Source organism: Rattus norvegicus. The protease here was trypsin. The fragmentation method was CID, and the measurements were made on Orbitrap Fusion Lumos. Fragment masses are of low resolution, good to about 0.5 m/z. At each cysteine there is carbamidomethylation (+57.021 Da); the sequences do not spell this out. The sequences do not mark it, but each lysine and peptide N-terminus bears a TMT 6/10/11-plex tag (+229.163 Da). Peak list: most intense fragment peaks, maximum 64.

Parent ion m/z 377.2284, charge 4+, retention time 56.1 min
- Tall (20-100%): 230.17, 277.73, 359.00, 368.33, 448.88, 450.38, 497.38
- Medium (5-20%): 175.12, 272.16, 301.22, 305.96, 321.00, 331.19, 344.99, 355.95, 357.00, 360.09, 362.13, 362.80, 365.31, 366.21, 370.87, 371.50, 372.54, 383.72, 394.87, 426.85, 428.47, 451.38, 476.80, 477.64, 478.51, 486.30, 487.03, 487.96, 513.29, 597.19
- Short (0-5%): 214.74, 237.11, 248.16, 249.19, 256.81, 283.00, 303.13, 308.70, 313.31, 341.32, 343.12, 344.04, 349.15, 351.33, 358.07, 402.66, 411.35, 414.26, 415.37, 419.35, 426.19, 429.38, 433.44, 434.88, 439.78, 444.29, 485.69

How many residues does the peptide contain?
10 residues in total.

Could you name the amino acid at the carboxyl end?
K, lysine.

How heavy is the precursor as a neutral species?
Neutral mass = 4 × (m/z − 1.00728) = 1504.884 Da.

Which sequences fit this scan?
APRPSTGPHK [85%]; or anything else [15%]

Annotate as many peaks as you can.
277.73 = b3++, 301.22 = b1+, 448.88 = b7++, 476.80 = y7++, 497.38 = b8++, 513.29 = y2+

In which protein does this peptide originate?
Small ribosomal subunit protein eS4 (Rps4x, P62703), residues 28 to 37.

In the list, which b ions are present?
b1, b3, b7 and b8.

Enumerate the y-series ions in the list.
y2 and y7.